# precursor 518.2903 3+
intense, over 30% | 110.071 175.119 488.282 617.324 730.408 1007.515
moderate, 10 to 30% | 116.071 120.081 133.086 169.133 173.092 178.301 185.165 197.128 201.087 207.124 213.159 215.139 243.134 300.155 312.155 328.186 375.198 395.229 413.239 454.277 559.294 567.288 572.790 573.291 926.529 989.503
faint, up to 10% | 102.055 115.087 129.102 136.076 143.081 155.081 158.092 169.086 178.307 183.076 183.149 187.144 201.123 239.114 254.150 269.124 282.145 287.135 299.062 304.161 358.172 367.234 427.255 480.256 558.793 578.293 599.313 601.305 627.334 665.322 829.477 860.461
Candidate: EAVLVDPVIELAER (secure)
Modified residues: none
Formula: C69H117N17O23
Precursor error: -1.1 ppm
Matched intensity: 42%
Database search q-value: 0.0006
Source protein: Persulfide dioxygenase ETHE1, mitochondrial (O3P69_005751, A0AAW0UA82)
Protein's organism: Scylla paramamosain
Observed mass: 1551.849 Da
Residues the ladder does not order: E1-A2, V5-D6
Fragment ions: 175.119 is y1; 304.161 is y2; 375.198 is y3; 488.282 is y4; 617.324 is y5; 730.408 is y6; 829.477 is y7; 926.529 is y8; 201.087 is b2; 300.155 is b3; 413.239 is b4; 627.334 is b6; 158.092 is y1-NH3; 287.135 is y2-NH3; 358.172 is y3-NH3; 599.313 is y5-H2O; 183.076 is b2-H2O; 282.145 is b3-H2O; 395.229 is b4-H2O; 102.055 is a1; 173.092 is a2; 312.155 is VDP internal; 328.186 is LVD internal; 427.255 is VLVD internal

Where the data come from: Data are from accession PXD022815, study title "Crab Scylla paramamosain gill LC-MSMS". The sample was prepared from Scylla paramamosain. Cleaved with trypsin. Fragmentation by HCD; spectra measured on Orbitrap Fusion Lumos.